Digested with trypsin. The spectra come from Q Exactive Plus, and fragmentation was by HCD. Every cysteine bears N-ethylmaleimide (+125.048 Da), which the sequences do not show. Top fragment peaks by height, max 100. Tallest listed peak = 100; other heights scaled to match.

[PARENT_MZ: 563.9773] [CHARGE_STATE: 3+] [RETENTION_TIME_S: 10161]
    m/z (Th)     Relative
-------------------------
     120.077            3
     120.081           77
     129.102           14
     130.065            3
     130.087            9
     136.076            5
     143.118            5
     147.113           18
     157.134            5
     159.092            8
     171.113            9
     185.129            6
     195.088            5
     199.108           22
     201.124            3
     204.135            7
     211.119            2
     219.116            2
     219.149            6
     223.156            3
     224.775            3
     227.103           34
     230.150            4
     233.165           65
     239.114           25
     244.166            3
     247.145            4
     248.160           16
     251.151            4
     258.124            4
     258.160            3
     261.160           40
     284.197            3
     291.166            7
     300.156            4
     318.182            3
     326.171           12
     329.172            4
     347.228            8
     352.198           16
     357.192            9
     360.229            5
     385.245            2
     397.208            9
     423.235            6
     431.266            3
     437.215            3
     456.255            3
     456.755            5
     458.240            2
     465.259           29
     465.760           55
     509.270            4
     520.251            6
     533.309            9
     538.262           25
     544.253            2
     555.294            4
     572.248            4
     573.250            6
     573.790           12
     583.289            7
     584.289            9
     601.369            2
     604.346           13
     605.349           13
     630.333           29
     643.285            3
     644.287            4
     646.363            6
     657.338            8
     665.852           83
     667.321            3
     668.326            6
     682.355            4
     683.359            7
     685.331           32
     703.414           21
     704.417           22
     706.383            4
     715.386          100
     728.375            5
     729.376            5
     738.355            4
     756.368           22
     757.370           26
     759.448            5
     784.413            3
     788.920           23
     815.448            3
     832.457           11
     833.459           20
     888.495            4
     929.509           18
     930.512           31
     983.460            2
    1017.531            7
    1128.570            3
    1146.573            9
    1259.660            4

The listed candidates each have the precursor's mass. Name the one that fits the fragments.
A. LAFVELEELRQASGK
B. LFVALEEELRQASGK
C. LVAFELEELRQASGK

LFVALEEELRQASGK, labeled B.

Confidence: 0.99
Identified fragments: [(147.113, "y1"), (204.135, "y2"), (291.166, "y3"), (646.363, "y6"), (759.448, "y7"), (888.495, "y8"), (1017.531, "y9"), (509.270, "y9^2+"), (1146.573, "y10"), (573.790, "y10^2+"), (1259.660, "y11"), (630.333, "y11^2+"), (665.852, "y12^2+"), (715.386, "y13^2+"), (788.920, "y14^2+"), (261.160, "b2"), (360.229, "b3"), (431.266, "b4"), (129.102, "y1-H2O"), (130.087, "y1-NH3"), (1128.570, "y10-H2O"), (657.338, "y12-NH3^2+"), (706.383, "y13-H2O^2+"), (233.165, "a2"), (143.118, "internal VA-CO"), (157.134, "internal AL-CO"), (171.113, "internal VA"), (185.129, "internal AL"), (219.149, "internal FV-CO"), (247.145, "internal FV"), (284.197, "internal VAL"), (318.182, "internal FVA"), (120.081, "imm(F)")]